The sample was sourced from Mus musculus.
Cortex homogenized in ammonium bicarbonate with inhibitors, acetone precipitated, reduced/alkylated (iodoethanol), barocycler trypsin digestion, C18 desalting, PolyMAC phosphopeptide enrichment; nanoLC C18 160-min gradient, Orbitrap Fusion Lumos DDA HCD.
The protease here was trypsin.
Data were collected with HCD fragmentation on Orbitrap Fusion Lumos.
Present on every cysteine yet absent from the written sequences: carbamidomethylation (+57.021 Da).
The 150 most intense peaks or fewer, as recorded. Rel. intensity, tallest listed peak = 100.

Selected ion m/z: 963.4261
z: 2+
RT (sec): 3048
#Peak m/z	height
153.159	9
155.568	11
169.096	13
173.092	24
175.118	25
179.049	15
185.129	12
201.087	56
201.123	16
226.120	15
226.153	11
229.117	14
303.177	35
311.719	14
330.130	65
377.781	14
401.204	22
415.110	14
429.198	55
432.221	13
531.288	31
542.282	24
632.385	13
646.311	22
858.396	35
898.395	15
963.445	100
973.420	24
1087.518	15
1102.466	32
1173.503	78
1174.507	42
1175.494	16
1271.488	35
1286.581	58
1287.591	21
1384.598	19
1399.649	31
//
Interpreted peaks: 175.118: y1, 303.177: y2, 432.221: y3, 531.288: y4, 646.311: y5, 1271.488: y10, 201.087: b2, 330.130: b3, 429.198: b4, 542.282: b5, 858.396: y7-H3PO4, 973.420: y8-H3PO4, 1102.466: y9-H3PO4, 1173.503: y10-H3PO4, 1286.581: y11-H3PO4, 173.092: a2, 401.204: a4, 185.129: int(LA), 201.123: int(EV-CO), 229.117: int(EV), 1174.507: y10-H3PO4 iso1, 1287.591: y11-H3PO4 iso1
Peptide candidates:
1) AEEVILAEDET[+79.9663]DVEQR, near certain
Precursor error: +3.8 ppm
Explained intensity: 69%
Bond coverage: 10 of 15
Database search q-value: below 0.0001
From protein: Voltage-dependent P/Q-type calcium channel subunit alpha-1A (Cacna1a, P97445)
Organism: Mus musculus